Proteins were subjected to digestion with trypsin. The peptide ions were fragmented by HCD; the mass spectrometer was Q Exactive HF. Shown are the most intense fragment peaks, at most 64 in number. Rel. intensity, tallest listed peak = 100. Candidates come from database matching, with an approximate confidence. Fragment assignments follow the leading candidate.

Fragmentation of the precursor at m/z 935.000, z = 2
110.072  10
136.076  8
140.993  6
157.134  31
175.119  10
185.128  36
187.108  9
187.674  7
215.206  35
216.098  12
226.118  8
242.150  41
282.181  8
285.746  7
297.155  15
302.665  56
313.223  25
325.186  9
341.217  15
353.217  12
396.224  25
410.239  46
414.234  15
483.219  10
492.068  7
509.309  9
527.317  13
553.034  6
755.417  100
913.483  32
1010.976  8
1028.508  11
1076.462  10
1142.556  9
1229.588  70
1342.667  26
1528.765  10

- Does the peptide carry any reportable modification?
  Modifications to report: none.

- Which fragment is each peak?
  175.119 -> y1 +R | 755.417 -> y8 | 913.483 -> y10 +GT | 1028.508 -> y11 +D | 1142.556 -> y12 +N | 1229.588 -> y13 +S | 1342.667 -> y14 +I | 1528.765 -> y16 +SV | 185.128 -> b2 +IA | 242.150 -> b3 +G | 341.217 -> b4 +V | 527.317 -> b6 +SV | 410.239 -> b5-H2O | 509.309 -> b6-H2O | 157.134 -> a2 | 313.223 -> a4 | 187.108 -> VS internal | 414.234 -> VISN internal

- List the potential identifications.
  IAGVSVISNDGTPGGGAQIR
Probability: 0.99

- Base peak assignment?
  m/z 755.417 represents y8, namely the last 8 residues (PGGGAQIR), charge 1+.

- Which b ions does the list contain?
  b2, b3, b4 and b6.